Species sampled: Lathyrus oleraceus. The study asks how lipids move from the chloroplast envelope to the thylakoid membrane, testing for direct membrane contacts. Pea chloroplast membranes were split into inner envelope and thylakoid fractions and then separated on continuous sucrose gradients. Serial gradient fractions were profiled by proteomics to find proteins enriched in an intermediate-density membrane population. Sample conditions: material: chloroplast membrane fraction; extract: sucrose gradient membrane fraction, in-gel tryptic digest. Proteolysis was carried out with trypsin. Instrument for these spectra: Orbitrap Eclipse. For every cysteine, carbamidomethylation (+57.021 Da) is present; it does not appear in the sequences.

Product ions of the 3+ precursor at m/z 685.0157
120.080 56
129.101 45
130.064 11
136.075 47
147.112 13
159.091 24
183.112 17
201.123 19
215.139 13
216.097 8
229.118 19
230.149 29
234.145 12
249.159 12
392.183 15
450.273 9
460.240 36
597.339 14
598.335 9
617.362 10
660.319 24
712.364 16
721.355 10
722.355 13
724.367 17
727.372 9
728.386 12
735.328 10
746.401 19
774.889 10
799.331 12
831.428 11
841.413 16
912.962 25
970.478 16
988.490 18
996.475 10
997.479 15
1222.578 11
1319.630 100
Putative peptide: LDYLTKPSFFEDFGFVK (confidence 0.99)
Modified residues: none
Formula: C101H141N19O27
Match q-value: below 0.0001
Taxon: Pisum sativum
Observed mass: 2052.025 Da
Ion assignments:
120.080,imm(F)
129.101,y1-H2O+
136.075,imm(Y)
147.112,y1+
201.123,a2+
215.139,internal-LT
229.118,b2+
230.149,internal-TK
392.183,b3+
450.273,y4+
597.339,y5+
660.319,y11++
712.364,y6+
724.367,y12++
774.889,y13++
831.428,y14++
841.413,y7+
912.962,y15++
970.478,y16++
1222.578,y10+
1319.630,y11+